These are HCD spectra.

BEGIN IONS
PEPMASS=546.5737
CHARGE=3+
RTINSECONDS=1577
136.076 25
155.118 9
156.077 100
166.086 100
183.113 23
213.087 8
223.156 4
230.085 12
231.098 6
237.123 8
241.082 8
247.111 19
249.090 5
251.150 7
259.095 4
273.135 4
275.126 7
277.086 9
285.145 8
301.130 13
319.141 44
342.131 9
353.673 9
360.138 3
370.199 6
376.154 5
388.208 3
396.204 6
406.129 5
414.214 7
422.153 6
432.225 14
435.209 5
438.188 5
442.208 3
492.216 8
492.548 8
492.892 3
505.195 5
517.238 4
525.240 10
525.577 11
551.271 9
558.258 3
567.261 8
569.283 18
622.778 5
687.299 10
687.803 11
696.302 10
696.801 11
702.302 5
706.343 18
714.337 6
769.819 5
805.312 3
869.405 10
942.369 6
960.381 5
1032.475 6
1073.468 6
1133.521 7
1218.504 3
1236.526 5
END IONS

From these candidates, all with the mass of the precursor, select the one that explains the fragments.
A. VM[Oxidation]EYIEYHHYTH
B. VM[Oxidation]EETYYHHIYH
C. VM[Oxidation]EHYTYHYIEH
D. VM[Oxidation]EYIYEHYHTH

B, sequence VM[Oxidation]EETYYHHIYH. Count of matched b and y ions: 6 for A, 17 for B, 5 for C and 6 for D.

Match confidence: almost certain
Peak identities: 136.076 [imm. Y]; 156.077 [y1+]; 183.113 [b2-CH4SO+]; 213.087 [internal ET-H2O]; 223.156 [internal HI-CO]; 231.098 [internal ET]; 247.111 [b2+]; 249.090 [internal M[Oxidation]E-CO]; 251.150 [internal HI]; 275.126 [internal HH]; 277.086 [internal M[Oxidation]E]; 285.145 [y4++]; 301.130 [y2-H2O+]; 319.141 [y2+]; 342.131 [internal EET-H2O]; 353.673 [y5++]; 360.138 [internal EET]; 376.154 [b3+]; 388.208 [internal HHI]; 406.129 [internal M[Oxidation]EE]; 414.214 [y3-H2O+]; 432.225 [y3+]; 435.209 [y6++]; 438.188 [internal YHH]; 505.195 [b4+]; 525.240 [p-CH4SO+++]; 525.577 [p-CH4SO+++ M+1]; 551.271 [y4-H2O+]; 558.258 [y8-H2O++]; 567.261 [y8++]; 569.283 [y4+]; 622.778 [y9-H2O++]; 687.299 [y10-H2O++]; 687.803 [y10-H2O++ M+1]; 696.302 [y10++]; 696.801 [y10++ M+1]; 706.343 [y5+]; 769.819 [y11++]; 869.405 [y6+]; 1032.475 [y7+]; 1133.521 [y8+]